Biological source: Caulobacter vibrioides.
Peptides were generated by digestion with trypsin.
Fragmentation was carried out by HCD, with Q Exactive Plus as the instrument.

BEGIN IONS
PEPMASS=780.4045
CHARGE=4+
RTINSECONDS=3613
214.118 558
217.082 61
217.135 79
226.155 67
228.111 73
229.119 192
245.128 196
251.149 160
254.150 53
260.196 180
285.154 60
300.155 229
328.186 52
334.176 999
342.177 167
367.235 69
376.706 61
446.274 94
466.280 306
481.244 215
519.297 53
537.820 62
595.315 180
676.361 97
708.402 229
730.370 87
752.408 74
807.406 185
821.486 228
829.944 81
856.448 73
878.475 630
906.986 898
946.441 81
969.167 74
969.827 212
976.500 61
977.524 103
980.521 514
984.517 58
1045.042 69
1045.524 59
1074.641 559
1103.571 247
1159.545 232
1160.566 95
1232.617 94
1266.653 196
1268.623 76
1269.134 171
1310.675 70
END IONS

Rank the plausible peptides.
NVAGIKDASSSEFGPTERPVVGIMTEWIK
Est. probability: 99%
Lower-ranked matches: none close

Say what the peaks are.
y2 at 260.196 | y3 at 446.274 | y5 at 676.361 | y6 at 807.406 | y14²⁺ at 829.944 | y15²⁺ at 878.475 | y16²⁺ at 906.986 | y17²⁺ at 980.521 | y18²⁺ at 1045.042 | y23²⁺ at 1268.623 | y27³⁺ at 969.167 | b2 at 214.118 | b3 at 285.154 | b4 at 342.177 | b9 at 856.448 | SE internal at 217.082 | y23²⁺+i at 1269.134

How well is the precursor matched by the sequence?
Since the calculated m/z is 780.4024, the error works out to +2.7 ppm.